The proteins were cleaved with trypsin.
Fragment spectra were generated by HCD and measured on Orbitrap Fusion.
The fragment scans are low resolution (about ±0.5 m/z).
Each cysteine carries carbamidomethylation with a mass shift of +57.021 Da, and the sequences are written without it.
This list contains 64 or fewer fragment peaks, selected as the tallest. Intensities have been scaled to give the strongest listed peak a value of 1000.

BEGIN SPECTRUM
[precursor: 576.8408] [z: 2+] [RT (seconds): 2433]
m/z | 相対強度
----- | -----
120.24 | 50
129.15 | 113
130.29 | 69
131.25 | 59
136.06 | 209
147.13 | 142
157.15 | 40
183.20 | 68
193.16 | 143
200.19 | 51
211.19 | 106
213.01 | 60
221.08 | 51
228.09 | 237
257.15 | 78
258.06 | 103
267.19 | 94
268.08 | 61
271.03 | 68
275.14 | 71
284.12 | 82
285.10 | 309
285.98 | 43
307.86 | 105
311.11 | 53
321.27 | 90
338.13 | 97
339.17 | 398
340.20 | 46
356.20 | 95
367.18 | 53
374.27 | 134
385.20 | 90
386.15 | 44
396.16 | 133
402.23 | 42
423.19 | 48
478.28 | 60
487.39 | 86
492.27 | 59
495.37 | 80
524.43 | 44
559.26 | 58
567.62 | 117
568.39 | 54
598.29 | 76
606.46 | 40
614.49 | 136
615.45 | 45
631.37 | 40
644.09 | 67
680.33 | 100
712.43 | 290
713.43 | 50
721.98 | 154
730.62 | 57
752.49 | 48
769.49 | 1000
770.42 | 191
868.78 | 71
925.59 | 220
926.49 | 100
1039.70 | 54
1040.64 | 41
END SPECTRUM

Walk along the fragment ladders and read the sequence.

Precursor record: m/z 576.8408 | charge 2+ | neutral mass 1151.667 Da.

y series, read from the C-terminus, beginning at water plus a proton (19.018):
y1 147.13: +128.11 = K/Q
y2 275.14: +128.01 = K/Q
y3 374.27: +99.13 = V
y4 487.39: +113.12 = L/I
y6 712.43: +225.04 = perhaps K/Q + P (order unknown)
y7 769.49: +57.06 = G
y? 925.59: +156.10 = perhaps R, or G + V (order unknown)
y? 1039.70: +114.11 = N
Gap from the last y ion to MH+: 112.97 = L/I

Stepping through the b ions from the N-terminus, beginning from a proton (1.007):
b2 228.09: +227.08 = perhaps A + R, or K/Q + V, or L/I + N (order unknown)
b3 285.10: +57.01 = G

Given the precursor mass, the b ion at 285.10 and the y ion at 769.49 break bonds that are 99.09 apart: V

So far the sequence reads LNGVG[225.04 Da]LV(K/Q)(K/Q), with masses in place of the unread parts. Read L as L or I.

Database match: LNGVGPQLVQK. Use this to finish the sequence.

Gap 225.04 -> PQ (225.111)
Total: 1151.666 Da calculated, 1151.667 Da from the precursor.

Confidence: 0.99
Fragment matches: 129.15 y1-H2O, 147.13 y1, 200.19 a2, 211.19 b2-NH3, 228.09 b2, 258.06 y2-NH3, 267.19 b3-H2O, 275.14 y2, 285.10 b3, 356.20 a4 or y3-H2O, 367.18 b4-NH3, 374.27 y3, 385.20 y7++, 423.19 b5-H2O, 487.39 y4, 598.29 y5-NH3, 712.43 y6, 713.43 y6 iso1, 752.49 y7-NH3, 769.49 y7, 770.42 y7 iso1, 925.59 y9, 926.49 y9 iso1, 1039.70 y10, 1040.64 y10 iso1